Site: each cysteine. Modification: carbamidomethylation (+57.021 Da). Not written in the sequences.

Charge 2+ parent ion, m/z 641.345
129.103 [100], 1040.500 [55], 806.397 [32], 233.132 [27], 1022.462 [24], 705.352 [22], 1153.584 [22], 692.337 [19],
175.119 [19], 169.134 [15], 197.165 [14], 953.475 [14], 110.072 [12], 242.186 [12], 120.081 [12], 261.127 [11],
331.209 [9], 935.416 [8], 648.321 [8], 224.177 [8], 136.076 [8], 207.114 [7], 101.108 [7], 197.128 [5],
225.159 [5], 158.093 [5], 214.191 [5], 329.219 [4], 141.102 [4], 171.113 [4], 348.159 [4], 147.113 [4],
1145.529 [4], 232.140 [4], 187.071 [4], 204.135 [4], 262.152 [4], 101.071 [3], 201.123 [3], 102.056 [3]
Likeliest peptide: KLSFTGSTEVGR, 0.99
Explained intensity: 45%
Bonds covered: 8 of 11
Taxon: Bordetella bronchiseptica
Measured neutral mass: 1280.675 Da
Residues the ladder does not order: G6-E9
Ions assigned:
  101.108 a1
  102.056 imm. E
  120.081 imm. F
  158.093 y1-NH3
  175.119 y1
  201.123 internal LS
  214.191 a2
  224.177 b2-H2O
  225.159 b2-NH3
  232.140 y2
  242.186 b2
  329.219 b3
  331.209 y3
  705.352 y7
  806.397 y8
  953.475 y9
  1040.500 y10
  1153.584 y11

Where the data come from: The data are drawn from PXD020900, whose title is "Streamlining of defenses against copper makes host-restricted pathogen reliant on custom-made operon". Biological source: Bordetella bronchiseptica. Protease: trypsin. Measured on Q Exactive.